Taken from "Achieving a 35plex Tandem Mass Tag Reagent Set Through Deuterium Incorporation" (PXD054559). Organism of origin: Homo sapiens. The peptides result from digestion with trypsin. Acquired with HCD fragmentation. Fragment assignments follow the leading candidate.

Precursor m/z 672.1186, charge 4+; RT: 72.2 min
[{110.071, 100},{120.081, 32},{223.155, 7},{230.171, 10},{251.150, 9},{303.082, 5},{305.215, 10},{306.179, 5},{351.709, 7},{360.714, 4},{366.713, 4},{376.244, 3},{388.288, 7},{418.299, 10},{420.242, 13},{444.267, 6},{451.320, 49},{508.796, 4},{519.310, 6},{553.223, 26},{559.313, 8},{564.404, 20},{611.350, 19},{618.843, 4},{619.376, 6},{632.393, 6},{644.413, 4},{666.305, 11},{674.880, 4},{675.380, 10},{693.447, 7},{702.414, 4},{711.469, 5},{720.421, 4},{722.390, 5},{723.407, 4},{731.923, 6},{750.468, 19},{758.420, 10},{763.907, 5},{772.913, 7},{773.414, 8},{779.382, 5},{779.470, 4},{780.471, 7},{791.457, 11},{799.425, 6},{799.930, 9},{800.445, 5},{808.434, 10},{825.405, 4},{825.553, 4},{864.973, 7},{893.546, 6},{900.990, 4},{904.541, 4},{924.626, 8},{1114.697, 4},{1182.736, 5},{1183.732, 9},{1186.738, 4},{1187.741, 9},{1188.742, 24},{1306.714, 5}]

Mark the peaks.
451.320: y_1 +K(+304.21), 611.350: y_2 +C(+57.02), 306.179: y_2++, 758.420: y_3 +F, 418.299: b_1 +(+304.21)-I, 619.376: b_3 +SN, 720.421: b_4 +T, 791.457: b_5 +A, 904.541: b_6 +I, 1306.714: b_10, 722.390: b_11++ +H, 772.913: b_12++ +T, 808.434: b_13++ +A, 864.973: b_14++ +L, 702.414: b_4-H2O, 763.907: b_12-H2O++, 799.425: b_13-H2O++, 110.071: imm H, 120.081: imm F, 305.215: cleaved tag, 773.414: b_12++ iso1, 799.930: b_13-H2O++ iso1

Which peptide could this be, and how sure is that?
(+304.21)-ISNTAISISDHTALAQFC(+57.02)K(+304.21)
Estimated confidence: confident
Lower-ranked matches: none close